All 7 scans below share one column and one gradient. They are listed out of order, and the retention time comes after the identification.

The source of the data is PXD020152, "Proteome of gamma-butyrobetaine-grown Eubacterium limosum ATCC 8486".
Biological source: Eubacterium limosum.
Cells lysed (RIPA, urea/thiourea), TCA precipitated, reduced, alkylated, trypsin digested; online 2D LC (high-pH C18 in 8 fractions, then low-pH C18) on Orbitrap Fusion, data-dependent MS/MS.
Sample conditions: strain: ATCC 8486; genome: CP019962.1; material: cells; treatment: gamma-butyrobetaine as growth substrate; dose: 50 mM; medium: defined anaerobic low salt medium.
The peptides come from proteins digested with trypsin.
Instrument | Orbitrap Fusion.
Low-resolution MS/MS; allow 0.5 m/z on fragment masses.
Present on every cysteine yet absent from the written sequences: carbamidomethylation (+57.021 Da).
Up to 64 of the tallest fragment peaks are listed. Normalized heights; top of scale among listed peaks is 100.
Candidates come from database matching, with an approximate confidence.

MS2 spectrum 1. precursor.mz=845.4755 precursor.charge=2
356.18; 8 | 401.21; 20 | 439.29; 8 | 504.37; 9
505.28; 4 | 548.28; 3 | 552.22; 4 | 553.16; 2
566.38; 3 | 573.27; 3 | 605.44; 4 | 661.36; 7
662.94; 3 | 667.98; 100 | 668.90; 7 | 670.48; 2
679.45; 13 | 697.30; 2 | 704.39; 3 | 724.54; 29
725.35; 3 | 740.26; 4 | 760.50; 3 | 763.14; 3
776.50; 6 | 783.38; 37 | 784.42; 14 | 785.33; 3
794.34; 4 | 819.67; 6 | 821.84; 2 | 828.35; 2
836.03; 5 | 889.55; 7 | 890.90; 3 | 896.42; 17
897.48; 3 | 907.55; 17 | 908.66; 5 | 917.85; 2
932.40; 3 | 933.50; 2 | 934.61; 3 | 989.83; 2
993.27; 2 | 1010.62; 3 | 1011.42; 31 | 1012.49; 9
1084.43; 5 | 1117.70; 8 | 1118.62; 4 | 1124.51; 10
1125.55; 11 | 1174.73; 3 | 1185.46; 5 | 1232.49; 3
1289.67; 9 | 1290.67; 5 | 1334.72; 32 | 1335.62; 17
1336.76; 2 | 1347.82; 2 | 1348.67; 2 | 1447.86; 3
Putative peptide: EILPLLDLPLGDPER
Match probability: 0.99
Alternative assignments: -
Interpreted peaks:
* 356.18 = b3
* 401.21 = y3
* 548.28 = b5-H2O
* 566.38 = b5
* 573.27 = y5
* 661.36 = b6-H2O
* 667.98 = y12^2
* 679.45 = b6
* 724.54 = y13^2
* 776.50 = b7-H2O
* 783.38 = y7
* 784.42 = y7 iso1
* 794.34 = b7
* 889.55 = b8-H2O
* 896.42 = y8
* 897.48 = y8 iso1
* 907.55 = b8
* 908.66 = b8 iso1
* 1011.42 = y9
* 1012.49 = y9 iso1
* 1117.70 = b10
* 1118.62 = b10 iso1
* 1124.51 = y10
* 1174.73 = b11
* 1289.67 = b12
* 1290.67 = b12 iso1
* 1334.72 = y12
* 1335.62 = y12 iso1
* 1447.86 = y13
Eluted at 39.9 min

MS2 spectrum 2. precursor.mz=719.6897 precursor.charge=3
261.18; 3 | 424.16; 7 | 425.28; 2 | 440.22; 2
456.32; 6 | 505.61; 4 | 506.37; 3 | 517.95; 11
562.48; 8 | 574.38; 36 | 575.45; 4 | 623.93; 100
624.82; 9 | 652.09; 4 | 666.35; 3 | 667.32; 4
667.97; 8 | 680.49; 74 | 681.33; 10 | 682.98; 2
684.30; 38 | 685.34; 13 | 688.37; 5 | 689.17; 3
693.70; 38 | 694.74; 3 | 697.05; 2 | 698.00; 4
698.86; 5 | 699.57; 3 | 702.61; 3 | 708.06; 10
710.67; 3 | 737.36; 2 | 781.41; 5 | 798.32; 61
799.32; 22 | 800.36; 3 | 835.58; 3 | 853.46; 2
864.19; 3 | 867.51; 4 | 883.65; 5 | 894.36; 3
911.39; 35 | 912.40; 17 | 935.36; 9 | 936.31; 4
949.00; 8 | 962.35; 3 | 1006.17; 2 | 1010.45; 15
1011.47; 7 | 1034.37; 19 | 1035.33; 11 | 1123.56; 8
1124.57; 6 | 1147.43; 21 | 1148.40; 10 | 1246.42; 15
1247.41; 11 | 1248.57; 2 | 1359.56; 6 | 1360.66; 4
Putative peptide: YAEEQGADAVLVINPYYNK
Match probability: 0.99
Alternative assignments: -
Interpreted peaks:
* 261.18 = y2
* 424.16 = y3
* 425.28 = y3 iso1
* 456.32 = y7^2
* 517.95 = b10^2
* 562.48 = y9^2
* 574.38 = b11^2
* 623.93 = b12^2
* 666.35 = y5-H2O
* 667.32 = y5-NH3
* 680.49 = b13^2
* 684.30 = y5
* 685.34 = y5 iso1
* 737.36 = b14^2
* 798.32 = y6
* 799.32 = y6 iso1
* 864.19 = b8
* 867.51 = b16^2
* 894.36 = y7-NH3
* 911.39 = y7
* 912.40 = y7 iso1
* 935.36 = b9
* 936.31 = b9 iso1
* 949.00 = b17^2
* 1010.45 = y8
* 1011.47 = y8 iso1
* 1034.37 = b10
* 1035.33 = b10 iso1
* 1123.56 = y9
* 1124.57 = y9 iso1
* 1147.43 = b11
* 1148.40 = b11 iso1
* 1246.42 = b12
* 1247.41 = b12 iso1
* 1359.56 = b13
* 1360.66 = b13 iso1
Eluted at 32.8 min

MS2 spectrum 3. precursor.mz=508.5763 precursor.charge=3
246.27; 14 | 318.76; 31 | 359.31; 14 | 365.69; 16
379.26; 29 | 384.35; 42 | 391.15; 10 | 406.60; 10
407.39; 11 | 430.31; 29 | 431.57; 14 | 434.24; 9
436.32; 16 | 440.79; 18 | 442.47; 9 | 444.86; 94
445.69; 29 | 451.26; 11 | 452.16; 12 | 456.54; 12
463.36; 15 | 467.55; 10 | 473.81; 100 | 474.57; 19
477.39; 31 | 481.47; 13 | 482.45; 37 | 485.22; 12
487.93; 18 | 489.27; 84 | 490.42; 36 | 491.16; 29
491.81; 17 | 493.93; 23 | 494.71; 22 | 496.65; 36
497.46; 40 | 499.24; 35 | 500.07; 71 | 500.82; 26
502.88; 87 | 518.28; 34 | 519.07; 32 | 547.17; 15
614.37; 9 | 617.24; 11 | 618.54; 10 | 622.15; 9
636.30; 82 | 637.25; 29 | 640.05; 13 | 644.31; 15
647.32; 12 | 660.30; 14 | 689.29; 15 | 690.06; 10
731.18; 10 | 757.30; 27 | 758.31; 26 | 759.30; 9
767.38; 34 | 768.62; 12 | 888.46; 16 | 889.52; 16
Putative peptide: ERNDEIMFGADVK
Match probability: 0.99
Alternative assignments: -
Interpreted peaks:
* 246.27 = y2
* 318.76 = y6^2
* 379.26 = b6^2
* 384.35 = y7^2
* 440.79 = y8^2
* 444.86 = b7^2
* 489.27 = y5
* 490.42 = y5 iso1
* 502.88 = precursor-H2O^3
* 518.28 = b8^2
* 636.30 = y6
* 637.25 = y6 iso1
* 640.05 = b11^2
* 644.31 = b5
* 757.30 = b6
* 767.38 = y7
* 888.46 = b7
Eluted at 28.0 min

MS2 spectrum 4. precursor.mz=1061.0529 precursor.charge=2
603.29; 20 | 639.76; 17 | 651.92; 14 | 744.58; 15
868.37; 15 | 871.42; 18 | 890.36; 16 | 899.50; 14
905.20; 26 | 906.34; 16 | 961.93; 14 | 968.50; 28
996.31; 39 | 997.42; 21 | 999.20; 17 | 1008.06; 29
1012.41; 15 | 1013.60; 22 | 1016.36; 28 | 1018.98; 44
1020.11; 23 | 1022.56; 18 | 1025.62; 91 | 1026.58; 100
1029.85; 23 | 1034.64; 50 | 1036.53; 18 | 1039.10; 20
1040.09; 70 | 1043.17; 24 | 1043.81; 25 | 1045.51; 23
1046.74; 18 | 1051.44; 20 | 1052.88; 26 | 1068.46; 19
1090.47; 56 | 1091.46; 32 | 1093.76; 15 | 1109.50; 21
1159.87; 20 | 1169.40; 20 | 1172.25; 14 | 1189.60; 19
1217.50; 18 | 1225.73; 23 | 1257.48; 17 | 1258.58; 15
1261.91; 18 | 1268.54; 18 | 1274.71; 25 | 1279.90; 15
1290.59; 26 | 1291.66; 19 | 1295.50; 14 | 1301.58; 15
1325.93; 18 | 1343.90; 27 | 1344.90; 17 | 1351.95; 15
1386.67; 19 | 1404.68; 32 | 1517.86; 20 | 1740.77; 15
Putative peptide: KGGTFLLNTVWSVDELGER
Match probability: 0.99
Alternative assignments: -
Interpreted peaks:
* 603.29 = y5
* 968.50 = y17^2
* 1013.60 = b10-H2O
* 1090.47 = y9
* 1091.46 = y9 iso1
* 1189.60 = y10
* 1217.50 = b11
* 1290.59 = y11
* 1291.66 = y11 iso1
* 1386.67 = b13-NH3 or y12-H2O
* 1404.68 = y12
* 1517.86 = y13
Eluted at 36.3 min

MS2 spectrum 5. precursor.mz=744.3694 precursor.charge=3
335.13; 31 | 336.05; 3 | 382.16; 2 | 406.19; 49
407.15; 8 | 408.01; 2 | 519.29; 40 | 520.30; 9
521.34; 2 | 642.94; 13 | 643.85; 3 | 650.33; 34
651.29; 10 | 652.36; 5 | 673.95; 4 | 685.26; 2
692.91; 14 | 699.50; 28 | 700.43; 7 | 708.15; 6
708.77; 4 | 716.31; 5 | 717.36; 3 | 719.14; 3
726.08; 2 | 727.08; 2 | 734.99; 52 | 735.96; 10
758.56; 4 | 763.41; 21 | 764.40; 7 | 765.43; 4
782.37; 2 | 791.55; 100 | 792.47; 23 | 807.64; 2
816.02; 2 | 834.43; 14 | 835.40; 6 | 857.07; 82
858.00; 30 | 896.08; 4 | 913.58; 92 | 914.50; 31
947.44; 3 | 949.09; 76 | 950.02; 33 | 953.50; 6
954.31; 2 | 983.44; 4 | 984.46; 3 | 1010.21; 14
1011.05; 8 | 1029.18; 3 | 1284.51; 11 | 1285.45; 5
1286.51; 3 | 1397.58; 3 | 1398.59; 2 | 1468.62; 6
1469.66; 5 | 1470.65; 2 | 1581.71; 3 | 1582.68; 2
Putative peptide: VIIDCDPGIDDALAIMLACR
Match probability: 0.99
Alternative assignments: -
Interpreted peaks:
* 335.13 = y2
* 382.16 = y6^2
* 406.19 = y3
* 407.15 = y3 iso1
* 519.29 = y4
* 520.30 = y4 iso1
* 642.94 = b12^2
* 650.33 = y5
* 651.29 = y5 iso1
* 699.50 = b13^2
* 716.31 = b6
* 717.36 = b6 iso1
* 734.99 = b14^2
* 758.56 = y14^2
* 763.41 = y6
* 764.40 = y6 iso1
* 791.55 = b15^2
* 816.02 = y15^2
* 834.43 = y7
* 835.40 = y7 iso1
* 857.07 = b16^2
* 896.08 = y16^2
* 913.58 = b17^2
* 947.44 = y8
* 949.09 = b18^2
* 953.50 = y17^2
* 983.44 = b9
* 984.46 = b9 iso1
* 1010.21 = y18^2
* 1029.18 = b19^2
* 1284.51 = b12
* 1285.45 = b12 iso1
* 1397.58 = b13
* 1398.59 = b13 iso1
* 1468.62 = b14
* 1469.66 = b14 iso1
* 1581.71 = b15
* 1582.68 = b15 iso1
Eluted at 41.3 min

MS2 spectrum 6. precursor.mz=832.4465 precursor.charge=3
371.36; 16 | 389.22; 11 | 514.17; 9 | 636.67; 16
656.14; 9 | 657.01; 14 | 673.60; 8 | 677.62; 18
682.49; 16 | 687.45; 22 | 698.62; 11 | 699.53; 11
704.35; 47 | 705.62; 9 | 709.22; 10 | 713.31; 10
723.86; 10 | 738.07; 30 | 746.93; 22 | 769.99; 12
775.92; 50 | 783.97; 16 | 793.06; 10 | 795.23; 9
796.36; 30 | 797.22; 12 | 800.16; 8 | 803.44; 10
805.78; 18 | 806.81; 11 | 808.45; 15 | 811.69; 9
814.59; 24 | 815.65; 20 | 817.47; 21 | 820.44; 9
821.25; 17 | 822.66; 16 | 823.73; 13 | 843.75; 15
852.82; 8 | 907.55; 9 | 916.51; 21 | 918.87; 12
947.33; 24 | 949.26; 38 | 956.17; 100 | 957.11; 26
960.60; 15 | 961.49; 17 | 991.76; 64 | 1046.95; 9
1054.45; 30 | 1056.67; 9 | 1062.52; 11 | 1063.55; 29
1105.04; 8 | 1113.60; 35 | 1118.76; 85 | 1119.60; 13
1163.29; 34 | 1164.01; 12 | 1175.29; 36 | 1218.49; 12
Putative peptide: AVVDEAPKPLKEGVTKEEADEIK
Match probability: 0.99
Alternative assignments: -
Interpreted peaks:
* 389.22 = y3
* 514.17 = b5
* 682.49 = b7
* 704.35 = y6
* 738.07 = y13^2
* 775.92 = y21^3
* 795.23 = y14^2
* 843.75 = y15^2
* 907.55 = b9 or y16^2
* 956.17 = y17^2
* 961.49 = y8
* 991.76 = y18^2
* 1062.52 = y9
* 1113.60 = y20^2
* 1118.76 = b21^2
* 1163.29 = y21^2
* 1175.29 = b22^2
* 1218.49 = y11
Eluted at 25.2 min

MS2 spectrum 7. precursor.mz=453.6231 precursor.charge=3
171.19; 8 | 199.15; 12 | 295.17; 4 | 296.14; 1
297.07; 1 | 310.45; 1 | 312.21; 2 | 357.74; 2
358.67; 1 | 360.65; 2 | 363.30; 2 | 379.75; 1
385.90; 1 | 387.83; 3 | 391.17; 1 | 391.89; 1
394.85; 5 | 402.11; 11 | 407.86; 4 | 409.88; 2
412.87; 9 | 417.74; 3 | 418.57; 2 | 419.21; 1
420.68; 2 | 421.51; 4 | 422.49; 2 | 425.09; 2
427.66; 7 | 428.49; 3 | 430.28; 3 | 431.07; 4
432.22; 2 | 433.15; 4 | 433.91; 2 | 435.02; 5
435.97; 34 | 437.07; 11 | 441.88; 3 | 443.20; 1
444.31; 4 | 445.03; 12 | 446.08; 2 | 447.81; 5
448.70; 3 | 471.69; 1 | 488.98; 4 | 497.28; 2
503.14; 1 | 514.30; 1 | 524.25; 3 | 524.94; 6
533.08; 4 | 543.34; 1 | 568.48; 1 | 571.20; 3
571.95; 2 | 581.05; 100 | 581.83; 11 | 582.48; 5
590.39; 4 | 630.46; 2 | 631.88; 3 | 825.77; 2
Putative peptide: VVIASHILGKPPK
Match probability: 0.99
Alternative assignments: -
Interpreted peaks:
* 171.19 = a2 or y3^2
* 199.15 = b2
* 312.21 = b3
* 488.98 = y9^2
* 524.25 = y10^2
* 581.05 = y11^2
* 630.46 = y12^2
Eluted at 24.1 min